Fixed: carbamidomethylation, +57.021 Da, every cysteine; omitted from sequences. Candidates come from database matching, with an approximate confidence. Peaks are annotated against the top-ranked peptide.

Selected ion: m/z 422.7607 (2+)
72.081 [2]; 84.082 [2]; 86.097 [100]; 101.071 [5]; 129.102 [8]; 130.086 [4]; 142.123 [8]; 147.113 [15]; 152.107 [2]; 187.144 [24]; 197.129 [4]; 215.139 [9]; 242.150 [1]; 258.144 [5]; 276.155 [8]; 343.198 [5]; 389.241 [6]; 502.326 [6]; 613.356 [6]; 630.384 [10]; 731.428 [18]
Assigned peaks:
147.11 y1
276.16 y2
389.24 y3
502.33 y4
630.38 y5
731.43 y6
215.14 b2
343.20 b3
129.10 y1-H2O
130.09 y1-NH3
258.14 y2-H2O
613.36 y5-NH3
197.13 b2-H2O
187.14 a2
242.15 internal QL
84.08 imm(K-NH3)
86.10 imm(L/I)
101.07 imm(Q)
Peptide: LTQLLEK
How sure: toss-up
Also possible: LTQLIEK (toss-up)
The I/L forms fit the peaks equally well.
Observed mass: 843.507 Da

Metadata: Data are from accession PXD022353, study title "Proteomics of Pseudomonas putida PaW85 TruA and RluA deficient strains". Organism(s): Pseudomonas putida KT2440. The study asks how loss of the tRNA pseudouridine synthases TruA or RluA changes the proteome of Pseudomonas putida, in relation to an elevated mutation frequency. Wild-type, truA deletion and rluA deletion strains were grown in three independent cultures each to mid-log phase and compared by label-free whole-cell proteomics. Enzyme used for proteolysis: trypsin. The spectra were recorded on LTQ Orbitrap XL.